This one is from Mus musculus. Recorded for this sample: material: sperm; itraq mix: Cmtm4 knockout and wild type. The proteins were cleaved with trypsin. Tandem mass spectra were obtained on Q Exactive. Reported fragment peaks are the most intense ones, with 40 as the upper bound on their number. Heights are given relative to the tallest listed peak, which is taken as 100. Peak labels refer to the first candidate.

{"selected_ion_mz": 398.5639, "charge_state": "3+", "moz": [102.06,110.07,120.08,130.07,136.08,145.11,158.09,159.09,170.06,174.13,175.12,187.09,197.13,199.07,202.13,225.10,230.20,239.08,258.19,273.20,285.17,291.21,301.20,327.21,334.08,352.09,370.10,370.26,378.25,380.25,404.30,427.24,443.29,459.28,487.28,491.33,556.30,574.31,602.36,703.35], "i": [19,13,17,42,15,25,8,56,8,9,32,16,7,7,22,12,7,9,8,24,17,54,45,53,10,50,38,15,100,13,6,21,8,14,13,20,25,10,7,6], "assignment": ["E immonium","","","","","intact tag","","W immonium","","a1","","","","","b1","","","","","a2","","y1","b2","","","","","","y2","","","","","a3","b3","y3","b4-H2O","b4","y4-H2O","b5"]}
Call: (+144.10)-GVWSELSK(+144.10)
Probability correct: 99%
Other candidates: n/a
Mods: an iTRAQ 4-plex tag on the N-terminus and an iTRAQ 4-plex tag on K8; Formula: C49[13C]6H88N12[15N]2O15; Monoisotopic mass: 1192.6696 Da; Precursor mass error: +0.3 ppm; Share of listed intensity explained: 51%; Backbone bonds with an ion: 7 of 7; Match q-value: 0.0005; From protein: Cytoplasmic dynein 1 heavy chain 1 (Dync1h1, Q9JHU4); Location: 1329-1336; Protein's organism: Mus musculus; Order not fixed by the main ion series: none